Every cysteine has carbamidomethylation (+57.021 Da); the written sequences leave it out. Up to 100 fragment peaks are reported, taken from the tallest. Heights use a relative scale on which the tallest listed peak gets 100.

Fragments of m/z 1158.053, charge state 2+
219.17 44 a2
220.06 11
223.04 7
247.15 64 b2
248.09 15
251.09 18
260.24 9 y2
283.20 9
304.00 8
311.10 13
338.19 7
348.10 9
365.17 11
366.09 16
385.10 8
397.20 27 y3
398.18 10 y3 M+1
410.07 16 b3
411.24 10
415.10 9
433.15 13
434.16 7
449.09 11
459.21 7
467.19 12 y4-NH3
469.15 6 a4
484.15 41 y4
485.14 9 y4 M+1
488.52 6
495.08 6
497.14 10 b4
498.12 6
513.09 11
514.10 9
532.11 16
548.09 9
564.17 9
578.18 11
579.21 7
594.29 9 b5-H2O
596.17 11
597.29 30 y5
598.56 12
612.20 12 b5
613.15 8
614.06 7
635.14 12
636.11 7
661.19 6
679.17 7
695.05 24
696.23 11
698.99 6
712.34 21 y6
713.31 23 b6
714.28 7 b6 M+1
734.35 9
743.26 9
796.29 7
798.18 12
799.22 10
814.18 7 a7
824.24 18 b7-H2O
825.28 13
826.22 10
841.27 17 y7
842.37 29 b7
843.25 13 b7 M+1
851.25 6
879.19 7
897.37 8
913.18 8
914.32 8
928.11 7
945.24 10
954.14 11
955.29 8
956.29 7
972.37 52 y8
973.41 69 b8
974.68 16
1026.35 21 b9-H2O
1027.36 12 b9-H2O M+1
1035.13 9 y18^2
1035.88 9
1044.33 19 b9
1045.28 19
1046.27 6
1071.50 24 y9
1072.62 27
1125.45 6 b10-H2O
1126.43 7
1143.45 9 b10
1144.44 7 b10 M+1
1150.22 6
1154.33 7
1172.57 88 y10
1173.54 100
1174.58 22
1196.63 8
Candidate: VFYSDTEMAVTVMEDLSHLK (high, 99%)
Modified residues: none; Chemical formula: C102H159N23O34S2; Matched intensity: 49%; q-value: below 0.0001; Protein: Methylthioribose kinase (mtnK, O31663); Organism: Bacillus subtilis; Order not shown by the fragments: V1-F2, L19-K20

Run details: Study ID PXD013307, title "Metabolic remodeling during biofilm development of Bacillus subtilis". Sample origin: Bacillus subtilis subsp. subtilis NCIB 3610 = ATCC 6051 = DSM 10. The sample: strain: NCIB 3610; material: pellicle biofilm cells; time: 32 h. For digestion, trypsin was used. The fragmentation method was HCD. The fragment scans are low resolution (about ±0.5 m/z).